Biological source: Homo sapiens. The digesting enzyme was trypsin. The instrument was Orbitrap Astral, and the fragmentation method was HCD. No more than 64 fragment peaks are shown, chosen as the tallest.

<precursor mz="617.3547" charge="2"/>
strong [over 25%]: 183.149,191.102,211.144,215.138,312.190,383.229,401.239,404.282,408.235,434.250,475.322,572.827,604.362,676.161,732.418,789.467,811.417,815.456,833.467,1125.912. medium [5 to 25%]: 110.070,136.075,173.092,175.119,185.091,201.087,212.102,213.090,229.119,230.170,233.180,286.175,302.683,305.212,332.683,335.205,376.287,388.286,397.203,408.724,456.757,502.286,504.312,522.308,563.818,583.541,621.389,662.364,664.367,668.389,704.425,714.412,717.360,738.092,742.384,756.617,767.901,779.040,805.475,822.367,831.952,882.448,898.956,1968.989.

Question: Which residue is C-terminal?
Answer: A, alanine.

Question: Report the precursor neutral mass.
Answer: 1232.695 Da, calculated as (m/z − 1.00728) × 2.

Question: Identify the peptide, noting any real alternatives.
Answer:
  [TMTpro]-VAEQTPLTA (secure, 99%)

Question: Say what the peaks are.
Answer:
y2-18: 173.092
int(PL-28): 183.149
y2: 191.102
int(AE): 201.087
int(PL): 211.144
int(LT): 215.138
y3-18: 286.175
tag ion: 305.212
int(TPL): 312.190
a1: 376.287
y4-18: 383.229
y4: 401.239
b1: 404.282
b2: 475.322
y5: 502.286
b3: 604.362
a4: 704.425
b4-18: 714.412
b4: 732.418
a5: 805.475
b5-18: 815.456
b5: 833.467